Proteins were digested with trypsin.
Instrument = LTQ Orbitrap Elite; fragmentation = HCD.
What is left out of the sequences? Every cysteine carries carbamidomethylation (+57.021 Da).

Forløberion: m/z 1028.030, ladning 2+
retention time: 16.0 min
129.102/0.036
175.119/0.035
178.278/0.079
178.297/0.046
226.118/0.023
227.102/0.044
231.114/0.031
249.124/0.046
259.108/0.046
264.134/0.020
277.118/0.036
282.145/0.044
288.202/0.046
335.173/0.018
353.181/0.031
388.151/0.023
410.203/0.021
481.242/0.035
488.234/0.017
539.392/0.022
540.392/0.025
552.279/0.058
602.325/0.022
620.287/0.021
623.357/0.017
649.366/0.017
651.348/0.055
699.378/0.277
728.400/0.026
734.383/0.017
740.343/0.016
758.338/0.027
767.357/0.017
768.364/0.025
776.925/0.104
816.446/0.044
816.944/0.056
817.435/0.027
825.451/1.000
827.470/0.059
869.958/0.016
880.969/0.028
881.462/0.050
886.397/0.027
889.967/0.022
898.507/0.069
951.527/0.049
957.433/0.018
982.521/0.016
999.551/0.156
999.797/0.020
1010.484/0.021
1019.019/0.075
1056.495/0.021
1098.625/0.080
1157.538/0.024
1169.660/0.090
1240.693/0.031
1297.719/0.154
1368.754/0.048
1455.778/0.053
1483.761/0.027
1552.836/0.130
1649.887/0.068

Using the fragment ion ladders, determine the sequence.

The precursor appears at m/z 1028.030 with charge 2+; its neutral mass is 2054.045 Da.

y series | from C-terminus | start H2O + H+ (19.018):
y1 175.119: +156.101 = R
y2 288.202: +113.083 = L/I
y ion 602.325: +314.123 = a gap that could be Q + W
y ion 699.378: +97.053 = P
y ion 827.470: +128.092 = K
y ion 898.507: +71.037 = A
y ion 999.551: +101.044 = T
y ion 1098.625: +99.074 = V
y ion 1169.660: +71.035 = A
y ion 1240.693: +71.033 = A
y ion 1297.719: +57.026 = G
y ion 1368.754: +71.035 = A
y ion 1455.778: +87.024 = S
y ion 1552.836: +97.058 = P
y ion 1649.887: +97.051 = P
The whole peptide (MH+) lies 405.17 above the last y ion, matching unidentified residues

b ladder, read from the N-terminal end, beginning with a proton (1.007):
b2 277.118: +276.111 = a gap that could be E + F
b ion 758.338: +481.220 = unidentified residues
b ion 886.397: +128.059 = a gap that could be Q, or A + G
b ion 957.433: +71.036 = A
b ion 1056.495: +99.062 = V
b ion 1157.538: +101.043 = T

b 277.118 plus y 1649.887 differs from the neutral mass plus two protons by 129.06 = E

From these steps alone: <gap 276.111>EPPSAGAAVTAKP<gap 314.123>LR. Mass does not tell L from I, so L stands for either.

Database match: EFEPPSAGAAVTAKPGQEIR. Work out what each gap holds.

- EF: calculated 276.111, observed 276.111
- GQE: calculated 314.123, observed 314.123
Whole peptide: calculated 2054.043 Da, measured 2054.045.

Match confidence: almost certain, 99%
Annotated peaks: 175.119 = y1, 288.202 = y2, 602.325 = y5, 699.378 = y6, 827.470 = y7, 898.507 = y8, 999.551 = y9, 1098.625 = y10, 1169.660 = y11, 1240.693 = y12, 1297.719 = y13, 649.366 = y13^2, 1368.754 = y14, 1455.778 = y15, 728.400 = y15^2, 1552.836 = y16, 776.925 = y16^2, 1649.887 = y17, 825.451 = y17^2, 889.967 = y18^2, 277.118 = b2, 758.338 = b7, 886.397 = b9, 957.433 = b10, 1056.495 = b11, 1157.538 = b12, 982.521 = y9-17, 816.446 = y17-18^2, 816.944 = y17-17^2, 880.969 = y18-18^2, 881.462 = y18-17^2, 259.108 = b2-18, 388.151 = b3-18, 249.124 = a2, 1019.019 = precursor-18^2, 227.102 = internal EP, 264.134 = internal PPS-18, 282.145 = internal PPS, 353.181 = internal PPSA, 410.203 = internal PPSAG, 481.242 = internal PPSAGA